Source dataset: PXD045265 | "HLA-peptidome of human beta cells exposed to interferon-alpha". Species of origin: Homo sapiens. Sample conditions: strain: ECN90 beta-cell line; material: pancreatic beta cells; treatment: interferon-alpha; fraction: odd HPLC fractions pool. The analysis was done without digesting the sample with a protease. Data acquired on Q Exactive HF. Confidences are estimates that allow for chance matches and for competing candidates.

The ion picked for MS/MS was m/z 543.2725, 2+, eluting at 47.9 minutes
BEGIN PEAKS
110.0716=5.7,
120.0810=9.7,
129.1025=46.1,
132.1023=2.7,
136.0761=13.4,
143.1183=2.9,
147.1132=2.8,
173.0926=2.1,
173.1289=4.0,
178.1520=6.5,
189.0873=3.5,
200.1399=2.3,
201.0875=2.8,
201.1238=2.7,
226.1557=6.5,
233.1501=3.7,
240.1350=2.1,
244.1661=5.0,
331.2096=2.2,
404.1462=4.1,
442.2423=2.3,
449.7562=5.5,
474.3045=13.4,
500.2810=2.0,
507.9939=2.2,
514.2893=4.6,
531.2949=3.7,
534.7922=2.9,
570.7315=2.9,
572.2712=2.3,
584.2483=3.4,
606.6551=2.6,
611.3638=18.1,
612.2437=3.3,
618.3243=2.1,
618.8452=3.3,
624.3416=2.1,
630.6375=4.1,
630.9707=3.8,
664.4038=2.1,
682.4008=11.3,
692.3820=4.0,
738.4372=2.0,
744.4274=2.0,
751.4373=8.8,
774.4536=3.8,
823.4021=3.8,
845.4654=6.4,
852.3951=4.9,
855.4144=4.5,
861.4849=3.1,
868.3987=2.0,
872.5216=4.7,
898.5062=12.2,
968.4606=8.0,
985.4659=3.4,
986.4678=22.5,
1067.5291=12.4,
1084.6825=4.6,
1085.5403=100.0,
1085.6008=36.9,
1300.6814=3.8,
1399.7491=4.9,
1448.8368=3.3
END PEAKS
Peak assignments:
* 1085.5403 = parent
* 611.3638 = y5
* 136.0761 = imm(Y)
* 474.3045 = y4
* 682.4008 = y6
* 968.4606 = b8
* 845.4654 = y7
* 110.0716 = imm(H)
* 404.1462 = b3
* 584.2483 = a5
* 612.2437 = b5
Top hit: [Gln->pyro-Glu]-QEYAHSIRV (99%)
Mods: cyclisation to pyroglutamate on the N-terminus | Molecular formula: C48H72N14O15 | Calculated monoisotopic mass: 1084.5302 Da | Precursor mass error: +0.3 ppm | Explained intensity: 38% | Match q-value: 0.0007 | Measured neutral mass: 1084.530 Da | Order taken from the database: Q1-E2, S6-R8